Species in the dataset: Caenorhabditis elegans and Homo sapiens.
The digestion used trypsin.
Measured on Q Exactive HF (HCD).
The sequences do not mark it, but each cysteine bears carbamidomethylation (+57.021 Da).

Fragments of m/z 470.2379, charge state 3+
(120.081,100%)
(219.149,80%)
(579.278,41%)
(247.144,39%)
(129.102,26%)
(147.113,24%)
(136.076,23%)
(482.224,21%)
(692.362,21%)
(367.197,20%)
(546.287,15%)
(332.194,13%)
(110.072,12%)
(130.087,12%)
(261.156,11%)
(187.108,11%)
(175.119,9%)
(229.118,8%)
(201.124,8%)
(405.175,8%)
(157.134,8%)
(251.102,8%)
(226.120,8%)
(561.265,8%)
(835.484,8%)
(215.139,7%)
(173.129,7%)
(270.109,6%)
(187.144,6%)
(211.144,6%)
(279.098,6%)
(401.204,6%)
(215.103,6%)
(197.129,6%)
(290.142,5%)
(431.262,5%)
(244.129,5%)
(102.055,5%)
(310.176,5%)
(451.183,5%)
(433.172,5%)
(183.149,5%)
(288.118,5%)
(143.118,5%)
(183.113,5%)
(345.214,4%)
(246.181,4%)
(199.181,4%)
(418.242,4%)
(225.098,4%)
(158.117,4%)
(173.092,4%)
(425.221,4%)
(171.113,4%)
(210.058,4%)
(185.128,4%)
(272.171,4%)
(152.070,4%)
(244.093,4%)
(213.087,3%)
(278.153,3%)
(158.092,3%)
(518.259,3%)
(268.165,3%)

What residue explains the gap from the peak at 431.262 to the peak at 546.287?
Gap 115.025: aspartate (D), residue mass 115.027.

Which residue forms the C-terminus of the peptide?
K, that is, lysine.

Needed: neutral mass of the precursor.
1407.692 Da, obtained as 3 × (m/z − 1.00728).

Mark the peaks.
147.113 = y1 +K, 261.156 = y2 +N, 332.194 = y3 +A, 431.262 = y4 +V, 546.287 = y5 +D, 215.139 = b2 +LT, 401.204 = b4 +AD, 129.102 = y1-H2O, 130.087 = y1-NH3, 244.129 = y2-NH3, 197.129 = b2-H2O, 268.165 = b3-H2O, 187.144 = a2, 136.076 = Y immonium

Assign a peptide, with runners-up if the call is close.
LTADYDALDVANK [confident]

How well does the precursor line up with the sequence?
Compared with the calculated m/z (470.2367), the error amounts to +2.6 ppm.